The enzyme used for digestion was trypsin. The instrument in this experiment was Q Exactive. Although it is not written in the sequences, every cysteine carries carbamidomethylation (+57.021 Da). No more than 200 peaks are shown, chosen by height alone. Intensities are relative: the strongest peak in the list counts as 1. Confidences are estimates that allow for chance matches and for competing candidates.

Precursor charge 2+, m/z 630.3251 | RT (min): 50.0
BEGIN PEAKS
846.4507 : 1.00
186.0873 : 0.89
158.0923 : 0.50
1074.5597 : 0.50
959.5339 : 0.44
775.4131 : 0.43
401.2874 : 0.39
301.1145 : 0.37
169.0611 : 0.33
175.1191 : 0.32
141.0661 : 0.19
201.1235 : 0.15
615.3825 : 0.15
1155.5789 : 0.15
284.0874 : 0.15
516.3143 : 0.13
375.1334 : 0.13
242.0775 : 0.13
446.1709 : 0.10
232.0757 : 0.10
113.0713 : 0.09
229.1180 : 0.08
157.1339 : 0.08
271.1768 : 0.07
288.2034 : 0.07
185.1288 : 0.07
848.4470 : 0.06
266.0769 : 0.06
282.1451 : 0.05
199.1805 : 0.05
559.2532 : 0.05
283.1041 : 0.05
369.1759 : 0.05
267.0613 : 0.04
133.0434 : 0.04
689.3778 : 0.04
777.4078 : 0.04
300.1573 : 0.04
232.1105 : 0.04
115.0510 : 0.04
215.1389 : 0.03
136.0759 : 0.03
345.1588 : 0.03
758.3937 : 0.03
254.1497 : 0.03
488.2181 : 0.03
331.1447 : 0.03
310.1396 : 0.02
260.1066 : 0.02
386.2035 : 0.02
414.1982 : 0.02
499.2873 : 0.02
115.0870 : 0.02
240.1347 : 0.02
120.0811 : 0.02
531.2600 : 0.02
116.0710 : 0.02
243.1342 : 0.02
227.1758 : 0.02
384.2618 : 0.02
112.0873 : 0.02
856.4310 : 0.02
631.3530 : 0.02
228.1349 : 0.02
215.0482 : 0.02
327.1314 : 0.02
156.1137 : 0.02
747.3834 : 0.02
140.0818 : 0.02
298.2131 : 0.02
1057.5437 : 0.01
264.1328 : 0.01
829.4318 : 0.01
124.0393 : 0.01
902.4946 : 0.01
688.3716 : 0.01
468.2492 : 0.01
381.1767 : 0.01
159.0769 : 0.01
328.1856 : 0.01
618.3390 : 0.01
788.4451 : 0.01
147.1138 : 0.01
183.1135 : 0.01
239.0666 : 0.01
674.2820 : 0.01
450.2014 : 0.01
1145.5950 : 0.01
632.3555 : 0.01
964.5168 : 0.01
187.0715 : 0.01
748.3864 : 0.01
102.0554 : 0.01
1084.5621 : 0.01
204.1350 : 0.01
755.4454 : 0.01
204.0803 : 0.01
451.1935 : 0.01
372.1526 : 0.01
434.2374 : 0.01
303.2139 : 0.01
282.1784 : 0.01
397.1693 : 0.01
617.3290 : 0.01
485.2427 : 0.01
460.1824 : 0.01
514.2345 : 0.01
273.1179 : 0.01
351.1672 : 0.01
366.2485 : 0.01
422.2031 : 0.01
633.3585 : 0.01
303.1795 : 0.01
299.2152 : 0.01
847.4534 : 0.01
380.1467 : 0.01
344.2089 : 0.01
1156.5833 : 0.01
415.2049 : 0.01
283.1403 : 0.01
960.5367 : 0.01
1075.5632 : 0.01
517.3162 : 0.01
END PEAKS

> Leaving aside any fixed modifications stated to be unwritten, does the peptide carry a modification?
Nope.

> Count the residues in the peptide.
11 residues long.

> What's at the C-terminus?
Arginine, i.e. R.

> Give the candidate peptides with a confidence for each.
NADIACVDIIR, very high, 99%

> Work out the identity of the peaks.
R-NH3 immonium (112.0873); C(cam) immonium (133.0434); internal-IA-CO (157.1339); a2 (158.0923); internal-AD-CO (159.0769); b2-NH3 (169.0611); y1 (175.1191); internal-IA (185.1288); b2 (186.0873); internal-AD (187.0715); internal-II-CO (199.1805); internal-DI-CO (201.1235); internal-AC-CO (204.0803); internal-II (227.1758); internal-DI (229.1180); internal-AC (232.0757); internal-CV-CO (232.1105); internal-CV (260.1066); y2-NH3 (271.1768); a3 (273.1179); b3-H2O (283.1041); b3-NH3 (284.0874); y2 (288.2034); internal-ADI (300.1573); b3 (301.1145); internal-VDI (328.1856); internal-ACV (331.1447); internal-IAC (345.1588); internal-CVD (375.1334); y3-NH3 (384.2618); a4 (386.2035); b4-NH3 (397.1693); y3 (401.2874); b4 (414.1982); b4 iso1 (415.2049); internal-ACVD (446.1709); internal-CVDI (488.2181); y4-NH3 (499.2873); y4 (516.3143); y4 iso1 (517.3162); y5 (615.3825); y6-NH3 (758.3937); y6 (775.4131); y7-NH3 (829.4318); y7 (846.4507); y7 iso1 (847.4534); y8 (959.5339); y8 iso1 (960.5367); y9-NH3 (1057.5437); y9 (1074.5597); y9 iso1 (1075.5632); y10 (1145.5950)

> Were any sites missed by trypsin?
Missed cleavages: none.

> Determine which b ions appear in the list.
b2, b3 and b4.